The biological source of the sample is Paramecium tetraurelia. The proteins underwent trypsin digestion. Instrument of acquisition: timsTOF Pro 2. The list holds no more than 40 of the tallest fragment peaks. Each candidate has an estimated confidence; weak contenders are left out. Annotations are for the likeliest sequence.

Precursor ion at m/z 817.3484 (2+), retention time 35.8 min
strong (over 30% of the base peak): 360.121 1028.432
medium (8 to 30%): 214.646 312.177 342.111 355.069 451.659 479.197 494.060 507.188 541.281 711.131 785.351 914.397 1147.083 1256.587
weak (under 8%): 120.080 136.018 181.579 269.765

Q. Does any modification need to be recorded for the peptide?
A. Yes, the peptide is modified: cyclisation to pyroglutamate on the N-terminus and oxidation on M3.

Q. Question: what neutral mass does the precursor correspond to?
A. 1632.682 Da [(m/z − 1.00728) × 2].

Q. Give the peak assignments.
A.
312.177,y2
541.281,y4
785.351,y6
914.397,y7
1028.432,y8
360.121,b3
507.188,b4
342.111,b3-H2O
479.197,a4
120.080,Imm-F

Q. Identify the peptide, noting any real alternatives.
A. (-17.03)-QTM(+15.99)FVNEEDTQHR (very strong)

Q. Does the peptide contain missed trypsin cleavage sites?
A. The peptide contains none.

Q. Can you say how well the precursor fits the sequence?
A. From the calculated m/z, 817.3492, an error of -1.0 ppm follows.